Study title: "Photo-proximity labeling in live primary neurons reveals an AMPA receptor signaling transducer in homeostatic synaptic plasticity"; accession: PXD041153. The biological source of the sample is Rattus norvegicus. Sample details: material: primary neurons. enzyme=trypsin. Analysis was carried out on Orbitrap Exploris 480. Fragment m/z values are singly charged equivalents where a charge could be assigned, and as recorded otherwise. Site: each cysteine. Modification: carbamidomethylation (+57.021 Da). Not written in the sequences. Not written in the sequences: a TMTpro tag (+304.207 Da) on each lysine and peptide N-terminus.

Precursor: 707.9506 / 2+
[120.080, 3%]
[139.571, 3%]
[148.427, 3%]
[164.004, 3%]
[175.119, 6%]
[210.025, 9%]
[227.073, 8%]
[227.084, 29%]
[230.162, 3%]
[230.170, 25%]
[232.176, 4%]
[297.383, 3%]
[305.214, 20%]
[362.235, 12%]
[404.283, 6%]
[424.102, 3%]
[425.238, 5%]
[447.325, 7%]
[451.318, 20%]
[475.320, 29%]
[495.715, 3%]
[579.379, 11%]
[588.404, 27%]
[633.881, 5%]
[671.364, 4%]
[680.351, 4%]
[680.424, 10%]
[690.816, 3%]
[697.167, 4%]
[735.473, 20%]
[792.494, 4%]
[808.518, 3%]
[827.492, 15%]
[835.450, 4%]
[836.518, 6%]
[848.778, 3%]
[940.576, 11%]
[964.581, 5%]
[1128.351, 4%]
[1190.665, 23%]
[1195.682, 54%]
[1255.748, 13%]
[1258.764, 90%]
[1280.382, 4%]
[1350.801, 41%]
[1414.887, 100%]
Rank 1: GLIFTQK [high]
PTMs: only the fixed ones | Elemental formula: C54[13C]14H113N11[15N]4O16 | Mass error: +1.8 ppm | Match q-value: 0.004 | Protein: Non-selective voltage-gated ion channel VDAC3 (Vdac3, Q9R1Z0) | Protein positions: 68-74 | Species: Rattus norvegicus | Observed mass: 1413.887 Da | Peptide ends: one end was not made by the enzyme
Assignments:
ion	m/z
Imm-F	120.080
intact tag	305.214
b1	362.235
a2	447.325
y1	451.318
b2	475.320
y2	579.379
b3	588.404
y3	680.424
b4	735.473
a5	808.518
y4	827.492
b5	836.518
y5	940.576
b6	964.581
precursor	1414.887